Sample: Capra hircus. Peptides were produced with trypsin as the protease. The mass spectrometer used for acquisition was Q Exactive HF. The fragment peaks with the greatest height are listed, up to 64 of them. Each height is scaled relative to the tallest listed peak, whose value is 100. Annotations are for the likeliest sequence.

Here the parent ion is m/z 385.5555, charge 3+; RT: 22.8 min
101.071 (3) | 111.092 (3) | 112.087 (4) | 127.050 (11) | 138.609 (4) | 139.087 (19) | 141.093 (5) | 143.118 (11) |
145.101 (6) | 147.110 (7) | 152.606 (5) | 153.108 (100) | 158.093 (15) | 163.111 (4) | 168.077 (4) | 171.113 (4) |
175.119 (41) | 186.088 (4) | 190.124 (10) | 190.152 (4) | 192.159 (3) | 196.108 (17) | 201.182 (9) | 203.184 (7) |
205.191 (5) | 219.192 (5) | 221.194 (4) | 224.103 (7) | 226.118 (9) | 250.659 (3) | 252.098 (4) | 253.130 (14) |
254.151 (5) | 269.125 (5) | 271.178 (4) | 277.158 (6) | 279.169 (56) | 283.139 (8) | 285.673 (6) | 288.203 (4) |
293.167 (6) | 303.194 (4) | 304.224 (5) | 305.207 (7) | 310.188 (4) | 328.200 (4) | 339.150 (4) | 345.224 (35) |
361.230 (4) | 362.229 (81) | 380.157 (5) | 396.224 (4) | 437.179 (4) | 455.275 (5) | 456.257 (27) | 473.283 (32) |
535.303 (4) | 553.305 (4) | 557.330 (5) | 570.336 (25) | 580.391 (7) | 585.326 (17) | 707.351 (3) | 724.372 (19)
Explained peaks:
| m/z | ion |
|---|---|
| 175.12 | y1 +R |
| 288.20 | y2 +I |
| 345.22 | y3 +G |
| 473.28 | y4 +Q |
| 570.34 | y5 +P |
| 285.67 | y5²⁺ |
| 585.33 | b4 |
| 158.09 | y1-NH3 |
| 271.18 | y2-NH3 |
| 328.20 | y3-NH3 |
| 455.28 | y4-H2O |
| 456.26 | y4-NH3 |
| 553.31 | y5-NH3 |
| 277.16 | y5-NH3²⁺ |
| 224.10 | int. PS(-18.01)G |
| 283.14 | int. GPQ |
| 396.22 | int. PQGI |
| 101.07 | immonium Q |
| 112.09 | immonium R-NH3 |
Ranking:
  (+304.21)-GPS(-18.01)GPQGIR [probable, 85%]
Modified residues: an iTRAQ 8-plex tag on the N-terminus and dehydration on S3 | Elemental formula: C43[13C]7H83N16[15N]O14 | Precursor error: -5.5 ppm | Share of listed intensity explained: 33% | Bonds covered: 5 of 8 | Neutral mass: 1153.645 Da | Residues whose order the peaks leave open: G1-G4